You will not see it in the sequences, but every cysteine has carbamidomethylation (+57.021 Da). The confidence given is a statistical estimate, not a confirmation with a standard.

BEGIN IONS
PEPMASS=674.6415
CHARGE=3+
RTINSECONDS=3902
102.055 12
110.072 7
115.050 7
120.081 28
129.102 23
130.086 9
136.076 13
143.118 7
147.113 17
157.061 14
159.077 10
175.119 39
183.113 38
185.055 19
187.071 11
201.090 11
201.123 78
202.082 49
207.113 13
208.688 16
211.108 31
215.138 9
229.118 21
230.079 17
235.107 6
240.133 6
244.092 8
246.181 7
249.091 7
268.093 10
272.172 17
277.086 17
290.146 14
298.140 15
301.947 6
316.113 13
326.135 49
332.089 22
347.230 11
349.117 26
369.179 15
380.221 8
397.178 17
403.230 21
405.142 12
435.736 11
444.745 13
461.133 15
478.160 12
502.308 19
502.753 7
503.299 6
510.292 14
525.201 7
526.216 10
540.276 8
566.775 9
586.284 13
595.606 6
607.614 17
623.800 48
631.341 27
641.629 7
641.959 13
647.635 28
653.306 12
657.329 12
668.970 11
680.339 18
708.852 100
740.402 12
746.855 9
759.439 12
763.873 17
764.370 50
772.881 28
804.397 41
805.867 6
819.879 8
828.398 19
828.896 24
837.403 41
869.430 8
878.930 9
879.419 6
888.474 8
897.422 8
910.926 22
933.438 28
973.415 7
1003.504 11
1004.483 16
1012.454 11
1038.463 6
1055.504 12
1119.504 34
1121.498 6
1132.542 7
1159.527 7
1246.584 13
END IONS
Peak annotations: [(102.055, "Imm-E"), (175.119, "y1"), (185.055, "b2-17"), (202.082, "b2"), (244.092, "int. NE"), (249.091, "int. M[Oxidation]E-28"), (277.086, "int. M[Oxidation]E"), (290.146, "y2"), (332.089, "b3-17"), (349.117, "b3"), (380.221, "y6^2"), (403.230, "y3"), (405.142, "int. M[Oxidation]EQ"), (435.736, "y7-18^2"), (444.745, "y7^2"), (461.133, "b4-17"), (478.160, "b4"), (566.775, "y9^2"), (607.614, "y15^3"), (623.800, "y10^2"), (631.341, "y5"), (653.306, "parent-64^3"), (668.970, "parent-17^3"), (680.339, "y11^2"), (708.852, "y12^2"), (759.439, "y6"), (763.873, "y13-18^2"), (764.370, "y13-17^2"), (772.881, "y13^2"), (828.398, "y14-18^2"), (828.896, "y14-17^2"), (837.403, "y14^2"), (888.474, "y7"), (910.926, "y15^2"), (1003.504, "y8"), (1132.542, "y9"), (1246.584, "y10")]
Best match: SNM[Oxidation]EQGINEDEKEVIDR (prob. 99%)
Chemical formula: C80H132N24O35S | Calculated mass: 2020.9008 Da | Precursor error: +0.9 ppm | Backbone bonds with an ion: 14 of 16
Another precursor seems to contribute: EVDAEFM[Oxidation]YTVK (2+, m/z 674.31): y1 147.113, b2 229.118, y2 246.181, y3 347.230, y4 510.292, y5 657.329, y6 804.397, y7 933.438, y9 1119.504

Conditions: Taxonomy: Arabidopsis thaliana. Experimental condition: strain: Columbia-0; genotype: wild type. The enzyme used for digestion was trypsin. Data were collected with HCD fragmentation on Q Exactive HF.